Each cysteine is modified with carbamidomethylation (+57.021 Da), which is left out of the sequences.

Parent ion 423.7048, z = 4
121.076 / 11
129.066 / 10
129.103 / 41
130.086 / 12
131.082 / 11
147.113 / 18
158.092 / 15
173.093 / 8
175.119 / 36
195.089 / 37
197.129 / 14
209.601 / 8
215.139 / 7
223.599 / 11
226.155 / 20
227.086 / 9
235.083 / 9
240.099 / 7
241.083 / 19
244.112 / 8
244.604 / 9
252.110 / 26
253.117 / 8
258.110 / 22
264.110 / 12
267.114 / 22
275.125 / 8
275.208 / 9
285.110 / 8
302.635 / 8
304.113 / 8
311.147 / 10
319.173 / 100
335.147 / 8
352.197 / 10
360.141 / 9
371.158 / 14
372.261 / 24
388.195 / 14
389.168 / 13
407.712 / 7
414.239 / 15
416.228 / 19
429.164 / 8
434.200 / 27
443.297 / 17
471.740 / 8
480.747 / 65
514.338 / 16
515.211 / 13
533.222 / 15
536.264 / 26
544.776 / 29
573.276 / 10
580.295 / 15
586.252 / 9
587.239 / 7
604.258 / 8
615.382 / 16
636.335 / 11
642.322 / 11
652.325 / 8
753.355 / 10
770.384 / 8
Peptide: NHHGSAQEQLRDGSR
Probability: 99%
Calculated mass: 1690.7884 Da; Mass error: +1.0 ppm; Backbone bonds with an ion: 11 of 14; From protein: Filaggrin (FLG, P20930); Protein's organism: Homo sapiens; Measured neutral mass: 1690.790 Da; Order not shown by the fragments: N1-H2, L10-R11, G13-S14
Labelled peaks: 158.092 y1-NH3; 175.119 y1; 195.089 b3(2+); 223.599 b4(2+); 235.083 b2-NH3; 252.110 b2; 258.110 b5-H2O(2+); 267.114 b5(2+); 275.125 internal HH; 302.635 b6(2+); 319.173 y3; 352.197 y6(2+); 371.158 b3-H2O; 389.168 b3; 407.712 y7-NH3(2+); 416.228 y7(2+); 429.164 b4-NH3; 434.200 y4; 471.740 y8-H2O(2+); 480.747 y8(2+); 515.211 b5-H2O; 533.222 b5; 536.264 y9-NH3(2+); 544.776 y9(2+); 573.276 y5-NH3; 580.295 y10(2+); 586.252 b6-H2O; 587.239 b6-NH3; 604.258 b6; 652.325 y12(2+)

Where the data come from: organism=Homo sapiens. Sample details: material: reconstructed human epidermis; treatment: phthalic anhydride (13C). The peptides come from proteins digested with trypsin. What were the spectra measured on? Q Exactive HF.